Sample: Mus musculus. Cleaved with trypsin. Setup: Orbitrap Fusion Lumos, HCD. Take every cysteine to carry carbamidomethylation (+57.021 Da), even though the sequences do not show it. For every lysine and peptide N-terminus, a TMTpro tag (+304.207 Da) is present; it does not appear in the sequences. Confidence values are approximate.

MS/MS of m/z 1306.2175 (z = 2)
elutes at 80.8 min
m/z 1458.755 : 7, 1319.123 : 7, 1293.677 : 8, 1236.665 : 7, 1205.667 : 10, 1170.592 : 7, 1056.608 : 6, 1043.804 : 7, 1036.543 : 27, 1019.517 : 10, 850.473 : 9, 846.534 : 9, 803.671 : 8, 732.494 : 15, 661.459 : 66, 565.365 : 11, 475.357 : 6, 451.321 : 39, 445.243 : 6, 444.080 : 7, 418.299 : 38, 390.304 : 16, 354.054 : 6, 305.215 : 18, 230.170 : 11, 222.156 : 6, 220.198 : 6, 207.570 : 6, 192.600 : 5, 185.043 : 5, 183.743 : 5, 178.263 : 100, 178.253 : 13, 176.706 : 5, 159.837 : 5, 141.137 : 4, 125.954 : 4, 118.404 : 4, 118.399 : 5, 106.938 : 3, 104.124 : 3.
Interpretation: IFNNGADLSGITEENAPLK
ID confidence: very strong, 99%
Mods: only the fixed ones | Calculated mass: 2610.4150 Da | Precursor mass error: +2.1 ppm | Share of listed intensity explained: 52% | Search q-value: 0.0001 | Measured neutral mass: 2610.420 Da | Order taken from the database: N3-G5, A6-D7, L8-S9, T12-E14, P17-L18
Identified fragments: 305.215 -> whole tag; 390.304 -> a1; 418.299 -> b1; 451.321 -> y1; 565.365 -> b2; 661.459 -> y3; 732.494 -> y4; 846.534 -> y5; 850.473 -> b5; 1019.517 -> b7-NH3; 1036.543 -> b7; 1205.667 -> y8; 1236.665 -> b9; 1293.677 -> b10